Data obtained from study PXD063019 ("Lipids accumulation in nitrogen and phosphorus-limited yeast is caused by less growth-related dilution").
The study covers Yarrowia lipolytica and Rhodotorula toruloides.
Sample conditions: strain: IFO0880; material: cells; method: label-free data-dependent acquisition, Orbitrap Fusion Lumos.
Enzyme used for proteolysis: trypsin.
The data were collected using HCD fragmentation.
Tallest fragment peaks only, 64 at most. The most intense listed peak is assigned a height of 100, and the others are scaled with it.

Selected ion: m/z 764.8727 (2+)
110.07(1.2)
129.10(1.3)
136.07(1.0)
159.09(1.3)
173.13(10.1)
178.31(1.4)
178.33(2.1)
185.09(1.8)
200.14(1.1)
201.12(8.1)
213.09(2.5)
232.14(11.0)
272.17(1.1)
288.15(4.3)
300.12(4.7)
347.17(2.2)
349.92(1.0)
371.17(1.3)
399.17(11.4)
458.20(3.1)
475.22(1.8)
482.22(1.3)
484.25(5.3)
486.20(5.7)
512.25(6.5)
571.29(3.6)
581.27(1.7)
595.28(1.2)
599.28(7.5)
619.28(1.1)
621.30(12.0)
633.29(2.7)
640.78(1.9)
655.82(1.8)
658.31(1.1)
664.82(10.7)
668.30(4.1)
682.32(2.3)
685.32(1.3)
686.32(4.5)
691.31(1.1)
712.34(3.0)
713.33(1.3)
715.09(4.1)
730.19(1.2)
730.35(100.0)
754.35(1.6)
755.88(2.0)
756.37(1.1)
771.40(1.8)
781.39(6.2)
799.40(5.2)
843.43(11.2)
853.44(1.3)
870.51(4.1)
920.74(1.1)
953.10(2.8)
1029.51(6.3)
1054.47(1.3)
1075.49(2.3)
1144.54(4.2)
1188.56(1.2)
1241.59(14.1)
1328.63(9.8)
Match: TVSPDWIPGTGAN(deam)GR
Confidence: firm
Modified residues: deamidation on N13 | Formula: C66H101N19O23 | Calculated monoisotopic mass: 1527.7318 Da | Mass error: -0.6 ppm | Order taken from the database: T1-V2, G9-T10, G11-A12, G14-R15
Fragment ions: y2 232.14; y3 347.17; y5 475.22; y7 633.29; y8 730.35; y9 843.43; y10 1029.51; y11 1144.54; y12 1241.59; y12++ 621.30; y13 1328.63; y13++ 664.82; b2 201.12; b3 288.15; b6 686.32; b7 799.40; y5-NH3 458.20; y8-H2O 712.34; y13-H2O++ 655.82; b5-H2O 482.22; b6-H2O 668.30; b7-H2O 781.39; a2 173.13; a7 771.40; p-NH3++ 756.37; internal SP 185.09; internal PD 213.09; internal SPD 300.12; internal PDW 399.17; internal SPDW 486.20; internal PDWI 512.25; W immonium 159.09